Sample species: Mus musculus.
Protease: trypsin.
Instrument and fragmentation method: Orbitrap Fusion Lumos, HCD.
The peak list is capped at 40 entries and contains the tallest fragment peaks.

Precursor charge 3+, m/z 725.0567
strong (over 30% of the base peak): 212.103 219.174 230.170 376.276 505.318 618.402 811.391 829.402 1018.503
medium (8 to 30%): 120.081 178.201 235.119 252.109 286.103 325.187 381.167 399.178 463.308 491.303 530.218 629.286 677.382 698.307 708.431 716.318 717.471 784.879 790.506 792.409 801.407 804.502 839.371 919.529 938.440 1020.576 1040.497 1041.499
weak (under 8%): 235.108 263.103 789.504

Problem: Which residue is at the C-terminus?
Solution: K (lysine).

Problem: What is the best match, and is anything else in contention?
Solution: HNFMVSLPNITDSVIEK[TMT6plex]
Conf.: 99%

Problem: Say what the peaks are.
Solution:
618.40  y3
376.28  y1
505.32  y2
212.10  internal PN
230.17  intact tag
829.40  b7
811.39  b7-H2O
629.29  b5
252.11  b2
698.31  b6-H2O
1041.50  b9 isotope
1040.50  b9
804.50  y5
530.22  b4
919.53  y6
716.32  b6
1020.58  y7
399.18  b3
717.47  y4
120.08  imm F
325.19  internal LPN
801.41  a7
381.17  b3-H2O